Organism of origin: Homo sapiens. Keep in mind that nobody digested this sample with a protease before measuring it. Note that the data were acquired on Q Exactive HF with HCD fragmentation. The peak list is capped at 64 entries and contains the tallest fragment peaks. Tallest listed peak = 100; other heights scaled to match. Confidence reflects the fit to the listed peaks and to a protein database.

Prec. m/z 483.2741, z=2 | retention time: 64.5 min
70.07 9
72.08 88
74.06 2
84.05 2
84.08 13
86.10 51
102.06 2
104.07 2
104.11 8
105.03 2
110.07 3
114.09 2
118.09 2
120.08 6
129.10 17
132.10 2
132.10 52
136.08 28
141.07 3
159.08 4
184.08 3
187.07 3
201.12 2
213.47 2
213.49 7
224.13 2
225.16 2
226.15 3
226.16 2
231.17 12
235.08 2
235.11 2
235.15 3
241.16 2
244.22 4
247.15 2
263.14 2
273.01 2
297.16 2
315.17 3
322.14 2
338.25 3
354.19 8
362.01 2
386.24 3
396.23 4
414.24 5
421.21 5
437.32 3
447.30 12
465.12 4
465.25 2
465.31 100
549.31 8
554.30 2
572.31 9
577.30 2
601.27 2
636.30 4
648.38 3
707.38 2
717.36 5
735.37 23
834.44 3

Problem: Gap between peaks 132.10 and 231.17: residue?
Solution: The gap amounts to 99.07; the matching residue is valine (V) at residue mass 99.07.

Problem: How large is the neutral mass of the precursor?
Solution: 964.534 Da [(m/z − 1.00728) × 2].

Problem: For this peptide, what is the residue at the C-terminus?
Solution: Residue: leucine or isoleucine (L/I).

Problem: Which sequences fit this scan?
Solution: GEKVSAYVL 0.99

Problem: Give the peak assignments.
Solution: imm V 72.08, imm E-H2O 84.05, imm K-NH3 84.08, imm L/I 86.10, imm E 102.06, y1-H2O 114.09, y1 132.10, imm Y 136.08, a2 159.08, b2 187.07, y2 231.17, internal AY 235.11, internal YV-CO 235.15, internal YV 263.14, b3-H2O 297.16, b3 315.17, internal SAY 322.14, a4 386.24, b4-H2O 396.23, b4 414.24, internal VSAY 421.21, b6-H2O 554.30, b6 572.31, a7 707.38, b7-H2O 717.36, b7 735.37, b8 834.44

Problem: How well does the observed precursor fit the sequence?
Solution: The computed m/z is 483.2687; the error is therefore +11.1 ppm.

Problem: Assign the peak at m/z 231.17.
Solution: m/z 231.17 corresponds to y2, i.e. the last 2 residues (VL), charge 1+.

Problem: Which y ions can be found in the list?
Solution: y1 and y2.